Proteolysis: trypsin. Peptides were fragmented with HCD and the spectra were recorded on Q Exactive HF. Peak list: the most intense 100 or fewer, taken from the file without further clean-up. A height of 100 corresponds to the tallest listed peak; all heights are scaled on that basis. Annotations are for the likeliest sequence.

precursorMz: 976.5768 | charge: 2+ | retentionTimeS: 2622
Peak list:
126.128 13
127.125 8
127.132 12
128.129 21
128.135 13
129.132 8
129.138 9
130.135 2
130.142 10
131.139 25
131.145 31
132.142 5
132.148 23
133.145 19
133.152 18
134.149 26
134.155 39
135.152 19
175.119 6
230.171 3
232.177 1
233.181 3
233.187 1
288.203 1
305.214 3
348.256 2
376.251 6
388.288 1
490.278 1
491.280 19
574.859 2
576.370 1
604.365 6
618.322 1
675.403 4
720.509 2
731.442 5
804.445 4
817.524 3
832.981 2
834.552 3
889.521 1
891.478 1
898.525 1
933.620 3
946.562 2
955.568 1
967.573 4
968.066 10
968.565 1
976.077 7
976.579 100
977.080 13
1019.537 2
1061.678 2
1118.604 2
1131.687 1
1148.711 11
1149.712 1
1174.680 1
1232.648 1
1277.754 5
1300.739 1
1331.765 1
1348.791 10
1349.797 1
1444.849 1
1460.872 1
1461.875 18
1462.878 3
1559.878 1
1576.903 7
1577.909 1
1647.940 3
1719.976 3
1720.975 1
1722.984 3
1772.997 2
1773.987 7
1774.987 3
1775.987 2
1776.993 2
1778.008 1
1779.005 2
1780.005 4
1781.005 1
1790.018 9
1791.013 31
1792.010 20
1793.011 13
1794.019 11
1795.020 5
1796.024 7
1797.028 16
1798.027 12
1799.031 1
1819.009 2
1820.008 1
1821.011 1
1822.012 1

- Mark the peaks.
  y1+ 175.12 | y2+ 288.20 | y3+ 720.51 | y4+ 834.55 | y5+ 933.62 | y6+ 1061.68 | y7+ 1148.71 | y7++ 574.86 | y8+ 1277.75 | y9+ 1348.79 | y10+ 1461.88 | y10++ 731.44 | y11+ 1576.90 | b1+ 376.25 | b2+ 491.28 | b3+ 604.37 | b4+ 675.40 | b5+ 804.45 | b6+ 891.48 | b7+ 1019.54 | b8+ 1118.60 | b9+ 1232.65 | b10++ 832.98 | b11++ 889.52 | y4-NH3+ 817.52 | y7-NH3+ 1131.69 | y9-NH3+ 1331.77 | y10-NH3+ 1444.85 | y11-NH3+ 1559.88 | a1+ 348.26 | a3+ 576.37 | parent-H2O++ 967.57 | parent-NH3++ 968.07 | parent++ 976.58 | intact tag 305.21 | reporter 126.13 | reporter 127.13 | reporter 127.13 | reporter 128.13 | reporter 128.14 | reporter 129.13 | reporter 129.14 | reporter 130.14 | reporter 130.14 | reporter 131.14 | reporter 131.15 | reporter 132.14 | reporter 132.15 | reporter 133.15 | reporter 133.15 | reporter 134.15 | reporter 134.16 | reporter 135.15 | parent-NH3++ M+1 968.57 | parent++ M+1 977.08 | y7+ M+1 1149.71 | y9+ M+1 1349.80 | y10+ M+1 1462.88 | y11+ M+1 1577.91

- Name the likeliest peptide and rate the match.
  [TMTpro]-ADIAESQVNK[TMTpro]LR
Estimated probability: 99%
Close rivals: none

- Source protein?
  Myosin-2 (Myh2, G3UW82), residues 1917 to 1928; number of other genes with the same peptide: 7.

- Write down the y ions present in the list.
  y1, y2, y3, y4, y5, y6, y7, y8, y9, y10 and y11.

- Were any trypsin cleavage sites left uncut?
  Yes; the enzyme missed 1, after K10.